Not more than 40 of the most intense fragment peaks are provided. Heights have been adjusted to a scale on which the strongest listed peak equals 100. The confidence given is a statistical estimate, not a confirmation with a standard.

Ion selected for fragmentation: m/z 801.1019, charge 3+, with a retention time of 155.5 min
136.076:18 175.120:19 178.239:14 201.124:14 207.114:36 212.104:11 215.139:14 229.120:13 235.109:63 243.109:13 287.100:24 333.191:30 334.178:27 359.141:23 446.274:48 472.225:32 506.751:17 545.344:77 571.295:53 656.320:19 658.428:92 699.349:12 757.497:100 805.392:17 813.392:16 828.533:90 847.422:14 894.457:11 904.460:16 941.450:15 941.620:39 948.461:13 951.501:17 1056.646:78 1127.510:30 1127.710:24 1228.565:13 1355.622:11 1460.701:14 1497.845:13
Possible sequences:
1) SFVPNM[+15.9949]IVGANQADLAVLVISAR (confidence 0.99)
Modifications: oxidation on M6
Calculated mass: 2400.2835 Da
Precursor mass error: +0.1 ppm
Share of listed intensity explained: 77%
Bonds covered: 13 of 22
Source protein: Tr-type G domain-containing protein (erfa-3, O45622)
Protein positions: 199-221
Protein's organism: Caenorhabditis elegans
Marked peaks:
136.076 18 unassigned
175.120 19 y1
178.239 14 unassigned
201.124 14 int. IS
207.114 36 a2
212.104 11 int. PN
215.139 14 unassigned
229.120 13 int. DL
235.109 63 b2
243.109 13 int. NQ
287.100 24 unassigned
333.191 30 y3
334.178 27 b3
359.141 23 int. PNM[+15.9949]
446.274 48 y4
472.225 32 int. PNM[+15.9949]I
506.751 17 unassigned
545.344 77 y5
571.295 53 int. PNM[+15.9949]IV
656.320 19 unassigned
658.428 92 y6
699.349 12 unassigned
757.497 100 y7
805.392 17 b7
813.392 16 unassigned
828.533 90 y8
847.422 14 unassigned
894.457 11 unassigned
904.460 16 b8
941.450 15 unassigned
941.620 39 y9
948.461 13 unassigned
951.501 17 unassigned
1056.646 78 y10
1127.510 30 unassigned
1127.710 24 unassigned
1228.565 13 unassigned
1355.622 11 unassigned
1460.701 14 b14
1497.845 13 y15

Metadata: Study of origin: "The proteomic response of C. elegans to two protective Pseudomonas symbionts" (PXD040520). Derived from Caenorhabditis elegans. Conditions of this sample: material: whole body; genotype: wild type; treatment: Pseudomonas lurida MYb11; time: 12 h post L4 (young adult); medium: peptone-free medium plates. The sample was digested using trypsin. MS/MS on Orbitrap Fusion Lumos, fragmentation by HCD.